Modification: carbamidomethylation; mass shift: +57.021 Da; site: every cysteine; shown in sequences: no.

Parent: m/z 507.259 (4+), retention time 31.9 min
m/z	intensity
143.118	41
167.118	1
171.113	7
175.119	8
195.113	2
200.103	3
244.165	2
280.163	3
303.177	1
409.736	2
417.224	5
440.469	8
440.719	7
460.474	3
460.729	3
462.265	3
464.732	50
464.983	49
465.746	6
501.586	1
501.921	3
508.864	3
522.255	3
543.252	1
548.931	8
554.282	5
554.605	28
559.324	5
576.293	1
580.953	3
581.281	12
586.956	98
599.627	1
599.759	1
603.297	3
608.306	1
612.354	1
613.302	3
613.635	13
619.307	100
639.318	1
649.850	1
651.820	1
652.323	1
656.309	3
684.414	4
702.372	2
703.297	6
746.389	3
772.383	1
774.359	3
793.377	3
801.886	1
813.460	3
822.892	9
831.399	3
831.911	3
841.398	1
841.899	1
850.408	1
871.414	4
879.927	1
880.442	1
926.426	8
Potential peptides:
1. GLPPPPRGGRDWGEHNQR: 99%
PTMs: none
Formula: C87H132N32O25
Monoisotopic mass: 2025.0041 Da
Matched intensity: 80%
From protein: Scaffold attachment factor B2 (SAFB2, Q14151)
Order not shown by the fragments: G1-L2, G8-D11, W12-E14
Peak identities: 143.118 (a2); 167.118 (int. PP-CO); 171.113 (b2); 175.119 (y1); 195.113 (int. PP); 303.177 (y2); 417.224 (y3); 440.469 (y15^4); 440.719 (y15^4+i); 462.265 (b5); 464.732 (y16^4); 464.983 (y16^4+i); 522.255 (y13^3); 554.282 (y4); 554.605 (y14^3); 559.324 (b6); 586.956 (y15^3); 619.307 (y16^3); 656.309 (y11^2); 774.359 (y13-NH3^2); 822.892 (y14-NH3^2); 831.399 (y14^2); 871.414 (y15-NH3^2); 879.927 (y15^2); 926.426 (y7)

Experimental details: Derived from Homo sapiens. Experimental condition: strain: U2OS; treatment: hydroxyurea; time: 2 h; extract: His10-SUMO-2 conjugate purification (denaturing). Digested with trypsin. How were the ions fragmented? By HCD.